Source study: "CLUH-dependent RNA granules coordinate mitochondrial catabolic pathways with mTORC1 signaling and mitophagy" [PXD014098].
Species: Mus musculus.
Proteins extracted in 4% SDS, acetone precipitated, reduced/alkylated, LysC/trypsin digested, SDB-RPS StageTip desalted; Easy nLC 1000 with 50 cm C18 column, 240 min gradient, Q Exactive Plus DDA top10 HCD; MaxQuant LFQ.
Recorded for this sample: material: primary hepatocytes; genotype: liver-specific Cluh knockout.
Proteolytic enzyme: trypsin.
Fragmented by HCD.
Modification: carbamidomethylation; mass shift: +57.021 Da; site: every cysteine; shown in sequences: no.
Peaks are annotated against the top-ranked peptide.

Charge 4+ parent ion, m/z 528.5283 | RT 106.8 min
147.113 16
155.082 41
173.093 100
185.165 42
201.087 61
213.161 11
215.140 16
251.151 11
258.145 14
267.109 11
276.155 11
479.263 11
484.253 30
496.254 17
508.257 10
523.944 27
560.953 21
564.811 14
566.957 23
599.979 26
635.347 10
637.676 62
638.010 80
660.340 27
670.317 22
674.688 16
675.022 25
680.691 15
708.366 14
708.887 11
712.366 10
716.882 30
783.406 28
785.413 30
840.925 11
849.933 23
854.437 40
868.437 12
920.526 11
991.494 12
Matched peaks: 147.113 = y1 | 276.155 = y2 | 484.253 = y4 | 670.317 = y6 | 783.406 = y7 | 854.437 = y8 | 991.494 = y9 | 496.254 = y9++ | 660.340 = y12++ | 716.882 = y13++ | 785.413 = y14++ | 523.944 = y14+++ | 849.933 = y15++ | 566.957 = y15+++ | 599.979 = y16+++ | 637.676 = y17+++ | 680.691 = y18+++ | 201.087 = b2 | 258.145 = y2-H2O | 708.366 = y13-NH3++ | 840.925 = y15-H2O++ | 173.093 = a2 | 185.165 = internal LV-CO | 213.161 = internal LV | 251.151 = internal HI | 267.109 = internal EH | 479.263 = internal LVEH | 638.010 = y17+++ isotope
Proposed sequence: AELVEHISQLHALADHAEK (near certain)
Formula: C92H147N27O30 | Calculated monoisotopic mass: 2110.0807 Da | Error: +1.6 ppm | Cleavages seen: 14 of 18 | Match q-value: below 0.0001 | Residues whose order the peaks leave open: S8-L10, A14-D15, H16-A17